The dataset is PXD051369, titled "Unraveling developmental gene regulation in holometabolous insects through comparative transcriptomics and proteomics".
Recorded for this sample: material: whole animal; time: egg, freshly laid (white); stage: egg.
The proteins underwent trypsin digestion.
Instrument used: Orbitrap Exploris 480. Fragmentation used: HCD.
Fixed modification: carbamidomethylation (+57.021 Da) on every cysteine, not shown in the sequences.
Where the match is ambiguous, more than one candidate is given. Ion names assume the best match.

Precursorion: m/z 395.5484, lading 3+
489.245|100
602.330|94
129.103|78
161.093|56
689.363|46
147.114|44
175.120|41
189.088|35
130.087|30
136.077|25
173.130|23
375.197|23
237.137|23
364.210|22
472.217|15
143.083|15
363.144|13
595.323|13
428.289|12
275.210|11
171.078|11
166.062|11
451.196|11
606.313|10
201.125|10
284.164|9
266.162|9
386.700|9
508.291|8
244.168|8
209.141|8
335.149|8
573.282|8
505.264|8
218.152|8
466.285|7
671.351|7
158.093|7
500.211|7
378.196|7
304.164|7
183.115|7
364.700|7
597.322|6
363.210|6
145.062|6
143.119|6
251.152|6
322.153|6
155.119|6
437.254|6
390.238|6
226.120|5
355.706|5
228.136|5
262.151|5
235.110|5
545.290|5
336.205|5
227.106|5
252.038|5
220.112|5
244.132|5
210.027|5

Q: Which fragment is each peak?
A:
y1 +K: 147.114
y2 +K: 275.210
y3 +D: 390.238
y4 +D: 505.264
y5 +T: 606.313
b2 +VH: 237.137
b3 +V: 336.205
b4 +T: 437.254
b5 +A: 508.291
y1-H2O: 129.103
y1-NH3: 130.087
y4-H2O 2+: 244.132
a2: 209.141

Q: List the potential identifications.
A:
1. VHVTAATDDKK	99%

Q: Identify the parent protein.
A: Transcription factor BTF3 (101747148, A0A8R2C9N9), residues 28 to 38.